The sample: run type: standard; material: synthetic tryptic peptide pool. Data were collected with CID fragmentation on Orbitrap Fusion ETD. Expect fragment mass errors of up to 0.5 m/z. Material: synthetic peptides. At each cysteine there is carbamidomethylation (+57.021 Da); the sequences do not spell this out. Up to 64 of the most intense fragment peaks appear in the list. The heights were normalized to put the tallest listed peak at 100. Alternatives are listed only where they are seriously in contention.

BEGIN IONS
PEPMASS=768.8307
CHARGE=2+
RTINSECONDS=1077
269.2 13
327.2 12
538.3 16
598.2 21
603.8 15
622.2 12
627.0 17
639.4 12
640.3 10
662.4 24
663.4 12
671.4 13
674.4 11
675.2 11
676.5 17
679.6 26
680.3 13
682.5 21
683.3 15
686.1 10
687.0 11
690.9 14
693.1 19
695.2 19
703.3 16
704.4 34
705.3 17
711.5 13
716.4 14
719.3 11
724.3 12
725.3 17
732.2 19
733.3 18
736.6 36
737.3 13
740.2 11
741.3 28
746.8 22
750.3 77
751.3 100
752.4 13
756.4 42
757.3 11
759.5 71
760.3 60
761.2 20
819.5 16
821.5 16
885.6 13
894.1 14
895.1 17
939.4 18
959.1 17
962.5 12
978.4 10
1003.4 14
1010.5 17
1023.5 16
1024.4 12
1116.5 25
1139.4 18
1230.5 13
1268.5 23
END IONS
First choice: MHEEAYNKLNQC (0.99)
PTMs: only the fixed ones | Elemental formula: C63H97N19O22S2 | Theoretical neutral mass: 1535.6497 Da | Precursor error: -1.9 ppm | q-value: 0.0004 | Stretches of unproven order: Y6-N7, Q11-C12
Peak labels: 269.2 is b2 | 598.2 is b5 | 662.4 is y5 | 663.4 is y5 iso1 | 703.3 is y11(2+) | 759.5 is parent-H2O(2+) | 939.4 is y7 | 1003.4 is b8 | 1010.5 is y8 | 1116.5 is b9 | 1139.4 is y9 | 1230.5 is b10 | 1268.5 is y10